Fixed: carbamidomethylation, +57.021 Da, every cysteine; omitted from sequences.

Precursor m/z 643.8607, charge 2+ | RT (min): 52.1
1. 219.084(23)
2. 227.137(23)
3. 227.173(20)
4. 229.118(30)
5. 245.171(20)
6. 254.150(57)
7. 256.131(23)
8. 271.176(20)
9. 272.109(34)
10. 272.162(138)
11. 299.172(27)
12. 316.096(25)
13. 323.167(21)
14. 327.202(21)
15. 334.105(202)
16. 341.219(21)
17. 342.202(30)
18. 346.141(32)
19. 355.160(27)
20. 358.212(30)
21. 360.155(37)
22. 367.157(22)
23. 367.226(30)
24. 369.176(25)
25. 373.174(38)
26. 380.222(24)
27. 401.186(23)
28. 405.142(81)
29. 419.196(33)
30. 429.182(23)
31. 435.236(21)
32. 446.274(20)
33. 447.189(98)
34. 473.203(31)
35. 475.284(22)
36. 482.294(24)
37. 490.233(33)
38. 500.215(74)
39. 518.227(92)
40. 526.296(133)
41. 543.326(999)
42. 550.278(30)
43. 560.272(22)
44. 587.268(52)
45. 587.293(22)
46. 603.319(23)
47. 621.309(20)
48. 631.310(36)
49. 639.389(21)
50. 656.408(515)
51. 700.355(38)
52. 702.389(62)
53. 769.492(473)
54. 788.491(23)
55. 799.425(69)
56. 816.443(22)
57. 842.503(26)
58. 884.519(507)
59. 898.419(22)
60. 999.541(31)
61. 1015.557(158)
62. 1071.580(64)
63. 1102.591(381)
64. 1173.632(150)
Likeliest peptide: IASMDIIPASLR
Confidence: 99%
Close rivals: n/a
Modifications: none; Theoretical neutral mass: 1285.7064 Da; Precursor error: +0.3 ppm; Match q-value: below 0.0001; Order not fixed by the main ion series: A9-R12
Marked peaks: 543.326 [y5], 656.408 [y6], 884.519 [y8], 769.492 [y7], 1102.591 [y10], 334.105 [int SMD], 1015.557 [y9], 1173.632 [y11], 272.162 [b3], 526.296 [y5-NH3], 447.189 [int SMDI], 518.227 [b5], 405.142 [int ASMD], 500.215 [b5-H2O], 254.150 [b3-H2O], 360.155 [int MDI], 631.310 [b6], 490.233 [a5], 358.212 [y3-NH3], 229.118 [int DI], 342.202 [int DII], 316.096 [int SMD-H2O], 603.319 [a6], 256.131 [int PAS], 639.389 [y6-NH3], 271.176 [y2-NH3], 446.274 [y4], 227.173 [int II]

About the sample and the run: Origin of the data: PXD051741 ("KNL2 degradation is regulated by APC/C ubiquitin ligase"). Biological source: Arabidopsis thaliana. The sample: extract: IgG bead affinity purification, in-gel tryptic digest. Digest: trypsin. Instrument used: maXis.